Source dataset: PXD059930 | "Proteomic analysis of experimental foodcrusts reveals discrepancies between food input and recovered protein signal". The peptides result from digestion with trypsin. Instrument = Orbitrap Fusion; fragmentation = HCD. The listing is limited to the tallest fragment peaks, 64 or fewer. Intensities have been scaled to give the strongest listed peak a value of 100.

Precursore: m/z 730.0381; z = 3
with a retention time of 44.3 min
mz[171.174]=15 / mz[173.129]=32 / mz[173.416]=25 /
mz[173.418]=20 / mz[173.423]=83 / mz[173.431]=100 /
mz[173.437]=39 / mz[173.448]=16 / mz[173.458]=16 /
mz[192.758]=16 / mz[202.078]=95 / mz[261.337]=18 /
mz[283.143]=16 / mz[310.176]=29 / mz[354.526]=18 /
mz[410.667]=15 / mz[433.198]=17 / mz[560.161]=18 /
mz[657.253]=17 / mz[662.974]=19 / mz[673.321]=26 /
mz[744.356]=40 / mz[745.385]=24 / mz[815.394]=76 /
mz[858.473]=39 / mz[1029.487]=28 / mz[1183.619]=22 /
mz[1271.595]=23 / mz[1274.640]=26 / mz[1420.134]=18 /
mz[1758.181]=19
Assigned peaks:
310.176 → y2
673.321 → y5
744.356 → y6
815.394 → y7
1029.487 → y9
745.385 → b7
858.473 → b8
1274.640 → b12
What it could be: {"AGYPDKIIIGMDVAASEFYK": "90%"}
Chemical formula: C101H154N22O30S
Intensity explained: 30%
Backbone bonds with an ion: 8 of 19
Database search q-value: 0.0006
Observed mass: 2187.092 Da
Residues whose order the peaks leave open: A1-I7, I9-M11, S16-F18, Y19-K20